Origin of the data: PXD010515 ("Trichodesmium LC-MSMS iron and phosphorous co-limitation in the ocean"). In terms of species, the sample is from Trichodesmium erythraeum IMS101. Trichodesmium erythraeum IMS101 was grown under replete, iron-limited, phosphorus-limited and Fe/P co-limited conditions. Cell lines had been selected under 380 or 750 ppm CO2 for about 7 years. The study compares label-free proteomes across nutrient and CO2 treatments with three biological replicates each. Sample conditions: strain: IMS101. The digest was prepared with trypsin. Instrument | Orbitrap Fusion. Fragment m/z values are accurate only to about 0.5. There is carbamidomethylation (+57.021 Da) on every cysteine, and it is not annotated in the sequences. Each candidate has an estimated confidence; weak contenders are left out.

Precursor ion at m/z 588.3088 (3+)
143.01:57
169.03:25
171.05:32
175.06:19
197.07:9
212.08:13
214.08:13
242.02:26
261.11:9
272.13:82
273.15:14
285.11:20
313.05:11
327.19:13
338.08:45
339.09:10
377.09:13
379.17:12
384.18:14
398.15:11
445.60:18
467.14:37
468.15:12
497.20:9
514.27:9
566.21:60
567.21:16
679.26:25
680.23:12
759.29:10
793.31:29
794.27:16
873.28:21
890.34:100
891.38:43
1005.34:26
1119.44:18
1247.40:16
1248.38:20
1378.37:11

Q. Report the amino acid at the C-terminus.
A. Arginine (R)

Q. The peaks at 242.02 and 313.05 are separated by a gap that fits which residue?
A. The separation is 71.03, consistent with alanine (A) at residue mass 71.04.

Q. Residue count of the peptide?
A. Number of residues: 16.

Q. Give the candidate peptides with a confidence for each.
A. AVAAALFNDPNLVEYR (prob. 99%)

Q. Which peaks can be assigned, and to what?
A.
175.06,y(1)
338.08,y(2)
467.14,y(3)
566.21,y(4)
679.26,y(5)
793.31,y(6)
890.34,y(7)
445.60,y(7)(2+)
1005.34,y(8)
1119.44,y(9)
171.05,b(2)
242.02,b(3)
313.05,b(4)
384.18,b(5)
497.20,b(6)
873.28,b(9)
143.01,a(2)
214.08,a(3)
285.11,a(4)
468.15,y(3) 13C
567.21,y(4) 13C
680.23,y(5) 13C
794.27,y(6) 13C
891.38,y(7) 13C

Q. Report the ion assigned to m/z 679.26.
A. The peak at m/z 679.26 belongs to y(5), i.e. the last 5 residues (LVEYR), charge 1+.

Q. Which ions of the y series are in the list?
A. y1, y2, y3, y4, y5, y6, y7, y8 and y9.